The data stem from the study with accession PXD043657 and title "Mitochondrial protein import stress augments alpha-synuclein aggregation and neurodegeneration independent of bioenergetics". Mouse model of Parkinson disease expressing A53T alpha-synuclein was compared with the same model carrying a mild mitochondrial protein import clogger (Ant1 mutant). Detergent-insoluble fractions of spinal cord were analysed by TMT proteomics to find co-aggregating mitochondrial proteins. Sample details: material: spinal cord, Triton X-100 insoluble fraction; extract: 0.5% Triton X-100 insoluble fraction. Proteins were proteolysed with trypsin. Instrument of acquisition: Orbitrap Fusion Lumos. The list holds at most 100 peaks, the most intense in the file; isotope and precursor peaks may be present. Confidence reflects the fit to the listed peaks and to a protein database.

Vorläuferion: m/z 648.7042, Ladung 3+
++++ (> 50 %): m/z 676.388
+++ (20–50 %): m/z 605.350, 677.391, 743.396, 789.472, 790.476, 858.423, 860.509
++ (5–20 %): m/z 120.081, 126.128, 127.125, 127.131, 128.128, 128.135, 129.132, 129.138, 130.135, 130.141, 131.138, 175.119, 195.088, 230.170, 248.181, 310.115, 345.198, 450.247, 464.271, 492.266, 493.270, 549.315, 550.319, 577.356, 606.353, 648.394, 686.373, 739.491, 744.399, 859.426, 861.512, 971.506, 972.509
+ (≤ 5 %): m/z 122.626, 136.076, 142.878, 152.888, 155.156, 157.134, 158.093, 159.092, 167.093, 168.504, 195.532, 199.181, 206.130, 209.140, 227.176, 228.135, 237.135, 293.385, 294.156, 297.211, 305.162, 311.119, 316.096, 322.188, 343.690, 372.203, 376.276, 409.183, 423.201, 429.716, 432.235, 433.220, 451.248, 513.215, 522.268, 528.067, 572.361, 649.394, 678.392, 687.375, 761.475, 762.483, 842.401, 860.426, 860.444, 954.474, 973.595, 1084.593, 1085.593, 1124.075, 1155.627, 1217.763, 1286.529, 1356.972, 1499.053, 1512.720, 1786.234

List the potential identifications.
[TMT6plex]-DFLALALLDGHVQFR
Match confidence: 99%

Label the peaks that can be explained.
m/z 676.388: b4
m/z 743.396: y6
m/z 789.472: b5
m/z 677.391: b4 isotope
m/z 605.350: b3
m/z 860.509: b6
m/z 790.476: b5 isotope
m/z 858.423: y7
m/z 492.266: b2
m/z 744.399: y6 isotope
m/z 861.512: b6 isotope
m/z 549.315: y4
m/z 971.506: y8
m/z 195.088: int. GH
m/z 859.426: y7 isotope
m/z 606.353: b3 isotope
m/z 230.170: whole tag
m/z 345.198: b1
m/z 175.119: y1
m/z 129.132: reporter ion
m/z 310.115: int. DGH
m/z 126.128: reporter ion
m/z 972.509: y8 isotope
m/z 577.356: a3
m/z 131.138: reporter ion
m/z 128.135: reporter ion
m/z 129.138: reporter ion
m/z 127.131: reporter ion
m/z 130.141: reporter ion
m/z 493.270: b2 isotope
m/z 120.081: imm(F)
m/z 464.271: a2
m/z 450.247: y3
m/z 127.125: reporter ion
m/z 550.319: y4 isotope
m/z 130.135: reporter ion
m/z 686.373: y5
m/z 128.128: reporter ion
m/z 648.394: a4
m/z 294.156: int. GHV
m/z 322.188: y2
m/z 433.220: y3-NH3
m/z 649.394: a4 isotope
m/z 228.135: int. VQ
m/z 1155.627: y10
m/z 973.595: b7
m/z 1084.593: y9
m/z 409.183: int. DGHV
m/z 451.248: y3 isotope
m/z 687.375: y5 isotope
m/z 305.162: y2-NH3
m/z 1085.593: y9 isotope
m/z 158.093: y1-NH3
m/z 678.392: b4 2nd isotope
m/z 237.135: int. HV
m/z 761.475: a5
m/z 167.093: int. GH-CO
m/z 429.716: y7^2
m/z 199.181: int. LL-CO
m/z 954.474: y8-NH3
m/z 311.119: int. DGH isotope
m/z 372.203: y6^2
m/z 343.690: y5^2
m/z 209.140: int. HV-CO
m/z 227.176: int. LL
m/z 432.235: y3-H2O
m/z 423.201: int. LDGH
m/z 860.426: y7 2nd isotope